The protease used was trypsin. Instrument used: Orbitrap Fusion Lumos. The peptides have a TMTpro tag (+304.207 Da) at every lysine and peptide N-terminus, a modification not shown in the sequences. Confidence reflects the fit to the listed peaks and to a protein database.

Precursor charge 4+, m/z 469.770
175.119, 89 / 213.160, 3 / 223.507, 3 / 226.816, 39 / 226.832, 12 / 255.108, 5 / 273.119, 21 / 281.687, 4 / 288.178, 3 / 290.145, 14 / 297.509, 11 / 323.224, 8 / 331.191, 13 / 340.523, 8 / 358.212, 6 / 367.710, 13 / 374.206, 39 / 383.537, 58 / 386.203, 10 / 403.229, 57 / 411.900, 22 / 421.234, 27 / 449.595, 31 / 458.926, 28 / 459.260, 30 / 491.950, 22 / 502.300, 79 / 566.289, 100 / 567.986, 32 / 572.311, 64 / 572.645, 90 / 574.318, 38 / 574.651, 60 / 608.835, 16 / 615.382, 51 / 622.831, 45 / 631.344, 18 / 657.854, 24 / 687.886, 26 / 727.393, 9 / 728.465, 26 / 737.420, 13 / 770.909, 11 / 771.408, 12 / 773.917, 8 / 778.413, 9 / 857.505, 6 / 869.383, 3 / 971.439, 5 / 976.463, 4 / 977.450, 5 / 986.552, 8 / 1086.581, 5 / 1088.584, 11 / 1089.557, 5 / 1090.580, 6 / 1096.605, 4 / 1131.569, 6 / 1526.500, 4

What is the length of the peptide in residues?
The peptide has 13 residues.

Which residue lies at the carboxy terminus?
That is arginine (R).

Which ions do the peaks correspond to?
y1 = 175.119, y2 = 290.145, y3 = 403.229, y4 = 502.300, y5 = 615.382, y6 = 728.465, y7 = 857.505, y8 = 986.552, y11^2 = 657.854, b2^2 = 281.687, b4^2 = 367.710, b5^3 = 297.509, b6^3 = 340.523, b7^3 = 383.537, b8^2 = 631.344, b8^3 = 421.234, b9^2 = 687.886, b9^3 = 458.926, b10^2 = 737.420, b10^3 = 491.950, b12^3 = 567.986, y2-NH3 = 273.119, y3-NH3 = 386.203, y12-NH3^2 = 727.393, b7-NH3 = 1131.569, b7-NH3^2 = 566.289, b8-NH3^2 = 622.831, int IV = 213.160, b9^3 isotope = 459.260

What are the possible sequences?
TRGDREEIIVIDR
Conf.: 99%
Close rivals: none in contention

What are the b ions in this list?
b2, b4, b5, b6, b7, b8, b9, b10 and b12.

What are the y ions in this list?
y1, y2, y3, y4, y5, y6, y7, y8 and y11.

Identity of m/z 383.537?
m/z 383.537 represents b7^3, namely the first 7 residues (TRGDREE), charge 3+.